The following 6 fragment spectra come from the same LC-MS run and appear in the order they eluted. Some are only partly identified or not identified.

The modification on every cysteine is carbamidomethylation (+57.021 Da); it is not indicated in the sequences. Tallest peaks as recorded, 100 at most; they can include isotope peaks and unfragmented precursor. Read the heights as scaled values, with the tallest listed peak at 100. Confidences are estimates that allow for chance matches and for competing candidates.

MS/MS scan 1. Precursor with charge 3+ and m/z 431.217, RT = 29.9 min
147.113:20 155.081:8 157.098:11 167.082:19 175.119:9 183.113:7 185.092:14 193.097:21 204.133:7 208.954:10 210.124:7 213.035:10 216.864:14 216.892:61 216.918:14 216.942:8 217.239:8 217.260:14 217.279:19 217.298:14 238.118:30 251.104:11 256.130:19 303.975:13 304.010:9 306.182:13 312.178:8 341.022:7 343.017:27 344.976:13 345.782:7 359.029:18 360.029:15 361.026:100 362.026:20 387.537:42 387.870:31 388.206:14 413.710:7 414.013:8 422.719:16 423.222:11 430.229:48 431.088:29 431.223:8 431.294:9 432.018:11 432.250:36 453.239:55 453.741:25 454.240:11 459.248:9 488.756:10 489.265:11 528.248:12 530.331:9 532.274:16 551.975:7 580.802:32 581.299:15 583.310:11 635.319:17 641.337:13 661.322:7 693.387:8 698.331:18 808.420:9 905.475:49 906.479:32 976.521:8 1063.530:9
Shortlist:
- MPSAPSYKPGEK (99%)
Mods: none
Theoretical neutral mass: 1290.6278 Da
Cleavages seen: 6 of 11
Protein: Transketolase (tkta, E7F8S4)
Protein positions: 304-315
Annotation: 147.113 is y1 | 238.118 is internal-PSA-H2O | 256.130 is internal-PSA | 387.537 is y11³⁺ | 387.870 is y11³⁺ iso1 | 388.206 is y11³⁺ iso2 | 453.239 is y8²⁺ | 453.741 is y8²⁺ iso1 | 454.240 is y8²⁺ iso2 | 488.756 is y9²⁺ | 532.274 is y10²⁺ | 580.802 is y11²⁺ | 581.299 is y11²⁺ iso1 | 808.420 is y7 | 905.475 is y8 | 906.479 is y8 iso1 | 1063.530 is y10

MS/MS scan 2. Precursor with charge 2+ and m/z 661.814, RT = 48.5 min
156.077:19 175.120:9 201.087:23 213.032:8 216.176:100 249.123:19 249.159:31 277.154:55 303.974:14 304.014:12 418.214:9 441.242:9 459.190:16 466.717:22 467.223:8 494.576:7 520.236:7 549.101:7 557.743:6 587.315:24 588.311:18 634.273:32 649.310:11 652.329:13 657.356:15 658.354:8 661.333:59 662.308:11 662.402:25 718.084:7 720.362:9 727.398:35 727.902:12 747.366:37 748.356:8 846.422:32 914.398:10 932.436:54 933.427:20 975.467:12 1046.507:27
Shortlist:
- EFAEVINSEER (99%)
Mods: none
Theoretical neutral mass: 1321.6150 Da
Cleavages seen: 7 of 10
Protein: NADP-retinol dehydrogenase (si:dkey-94e7.2, A0A8M6Z277)
Protein positions: 92-102
Annotation: 175.120 is y1 | 249.123 is a2 | 459.190 is b4-H2O | 520.236 is y4 | 634.273 is y5 | 747.366 is y6 | 846.422 is y7 | 975.467 is y8 | 1046.507 is y9

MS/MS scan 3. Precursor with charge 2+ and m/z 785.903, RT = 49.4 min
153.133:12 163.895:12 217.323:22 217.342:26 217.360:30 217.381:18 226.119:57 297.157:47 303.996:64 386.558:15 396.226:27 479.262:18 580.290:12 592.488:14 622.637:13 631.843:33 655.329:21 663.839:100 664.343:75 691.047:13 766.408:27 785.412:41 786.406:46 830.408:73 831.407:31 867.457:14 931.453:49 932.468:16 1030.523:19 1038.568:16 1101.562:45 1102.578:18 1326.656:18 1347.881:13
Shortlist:
- LMPQAVTPGGPVEM[+15.9949]K (90%)
Mods: oxidation on M14
Theoretical neutral mass: 1569.7895 Da
Cleavages seen: 5 of 14
Protein: Mitochondrial glutamate carrier 1 (slc25a22a, A0AC58IWX0)
Protein positions: 143-157
Annotation: 297.157 is internal-PQA | 396.226 is internal-PQAV | 631.843 is y13-CH4SO²⁺ | 655.329 is y13-NH3²⁺ | 663.839 is y13²⁺ | 664.343 is y13²⁺ iso1 | 766.408 is y8-CH4SO | 830.408 is y8 | 831.407 is y8 iso1 | 867.457 is y9-CH4SO | 931.453 is y9 | 1030.523 is y10 | 1101.562 is y11 | 1326.656 is y13

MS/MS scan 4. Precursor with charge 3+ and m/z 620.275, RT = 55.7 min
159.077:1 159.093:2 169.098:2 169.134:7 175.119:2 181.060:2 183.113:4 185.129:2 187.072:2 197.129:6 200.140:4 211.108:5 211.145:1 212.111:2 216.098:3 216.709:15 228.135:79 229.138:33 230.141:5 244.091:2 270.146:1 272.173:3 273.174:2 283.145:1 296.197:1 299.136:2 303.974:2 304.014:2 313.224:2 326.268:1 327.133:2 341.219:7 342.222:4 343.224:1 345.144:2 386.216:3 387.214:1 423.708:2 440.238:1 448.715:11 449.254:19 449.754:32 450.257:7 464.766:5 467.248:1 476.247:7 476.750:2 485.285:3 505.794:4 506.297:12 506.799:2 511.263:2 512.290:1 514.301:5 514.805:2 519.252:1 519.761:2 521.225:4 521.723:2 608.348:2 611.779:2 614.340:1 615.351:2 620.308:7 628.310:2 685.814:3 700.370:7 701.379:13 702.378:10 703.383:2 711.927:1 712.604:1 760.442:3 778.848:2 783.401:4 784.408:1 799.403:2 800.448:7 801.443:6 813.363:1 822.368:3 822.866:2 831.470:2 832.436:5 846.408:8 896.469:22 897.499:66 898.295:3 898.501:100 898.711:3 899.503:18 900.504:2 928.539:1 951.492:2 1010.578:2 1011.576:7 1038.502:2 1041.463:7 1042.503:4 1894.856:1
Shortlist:
- SQSWDTLGGNEGHWER (90%)
Mods: none
Theoretical neutral mass: 1857.8030 Da
Cleavages seen: 6 of 15
Protein: C-terminal-binding protein 2 (ctbp2a, A0AB32T658)
Protein positions: 57-72
Annotation: 159.093 is W immonium | 175.119 is y1 | 216.098 is b2 | 521.225 is y9²⁺ | 521.723 is y9²⁺ iso1 | 685.814 is y12²⁺ | 778.848 is y13²⁺ | 813.363 is y6 | 822.368 is y14²⁺ | 822.866 is y14²⁺ iso1 | 1041.463 is y9
Another precursor seems to contribute: LNIPVSQVNPR, charge 2, m/z 618.86; its peaks: 228.135 is b2 | 272.173 is y2 | 341.219 is b3 | 386.216 is y3 | 485.285 is y4 | 700.370 is y6

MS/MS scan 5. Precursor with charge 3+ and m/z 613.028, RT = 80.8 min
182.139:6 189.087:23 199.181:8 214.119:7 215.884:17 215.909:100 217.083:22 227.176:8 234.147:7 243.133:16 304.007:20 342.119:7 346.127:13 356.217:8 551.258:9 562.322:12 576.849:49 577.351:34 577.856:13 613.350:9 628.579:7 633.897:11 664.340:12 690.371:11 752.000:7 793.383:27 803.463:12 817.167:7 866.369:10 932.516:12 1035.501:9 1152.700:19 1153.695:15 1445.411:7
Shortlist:
- SEEILIPAGEVKPITLK (60%)
Annotation: 189.087 is a2 | 217.083 is b2 | 346.127 is b3 | 356.217 is internal-EIL | 576.849 is y11²⁺ | 577.351 is y11²⁺ iso1 | 577.856 is y11²⁺ iso2 | 1152.700 is y11 | 1153.695 is y11 iso1

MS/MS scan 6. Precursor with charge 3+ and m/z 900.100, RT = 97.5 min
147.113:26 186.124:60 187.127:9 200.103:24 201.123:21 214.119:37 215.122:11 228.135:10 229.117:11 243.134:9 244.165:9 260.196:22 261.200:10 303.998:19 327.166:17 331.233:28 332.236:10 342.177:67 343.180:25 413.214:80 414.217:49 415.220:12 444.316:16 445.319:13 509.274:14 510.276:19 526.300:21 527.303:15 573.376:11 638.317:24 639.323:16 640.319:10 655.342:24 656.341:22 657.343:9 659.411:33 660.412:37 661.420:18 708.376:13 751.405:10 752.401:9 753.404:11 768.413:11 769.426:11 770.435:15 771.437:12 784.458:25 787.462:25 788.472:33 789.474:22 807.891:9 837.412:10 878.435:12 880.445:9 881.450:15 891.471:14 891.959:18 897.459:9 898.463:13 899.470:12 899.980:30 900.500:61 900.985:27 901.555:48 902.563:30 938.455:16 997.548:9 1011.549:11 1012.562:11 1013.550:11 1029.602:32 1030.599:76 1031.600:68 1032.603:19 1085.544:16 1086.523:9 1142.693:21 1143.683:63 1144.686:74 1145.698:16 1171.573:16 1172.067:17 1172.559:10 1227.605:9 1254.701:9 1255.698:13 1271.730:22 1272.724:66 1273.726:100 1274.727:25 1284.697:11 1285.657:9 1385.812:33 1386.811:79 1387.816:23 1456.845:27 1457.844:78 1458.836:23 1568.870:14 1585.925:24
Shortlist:
- DLQSSEELSSHLSSLFTEEQIYR (90%)
Mods: none
Theoretical neutral mass: 2697.2770 Da
Cleavages seen: 7 of 22
Protein: Glucose-6-phosphate 1-dehydrogenase (g6pd, A0A8M2B959)
Protein positions: 195-217
Annotation: 201.123 is a2 | 229.117 is b2 | 708.376 is y5 | 837.412 is y6 | 938.455 is y7 | 1085.544 is y8 | 1171.573 is y20²⁺ | 1172.067 is y20²⁺ iso1 | 1172.559 is y20²⁺ iso2 | 1285.657 is y10
Another precursor seems to contribute: NVQALEIELQSQLALK, charge 2, m/z 899.01; its peaks: 147.113 is y1 | 214.119 is b2 | 260.196 is y2 | 331.233 is y3 | 342.177 is b3 | 413.214 is b4 | 444.316 is y4 | 526.300 is b5 | 655.342 is b6 | 659.411 is y6 | 1029.602 is y9 | 1271.730 is y11

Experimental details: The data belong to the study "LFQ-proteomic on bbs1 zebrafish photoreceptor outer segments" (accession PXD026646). The sample material stems from Danio rerio. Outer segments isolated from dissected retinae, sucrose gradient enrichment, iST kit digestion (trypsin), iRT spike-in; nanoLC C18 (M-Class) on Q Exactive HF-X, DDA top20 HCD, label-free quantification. The sample: material: photoreceptor outer segments (retina); genotype: bbs1 knockout; time: adult, 5 months; extract: sucrose gradient enriched outer segments. For digestion, trypsin was used. Fragment ions were generated by HCD.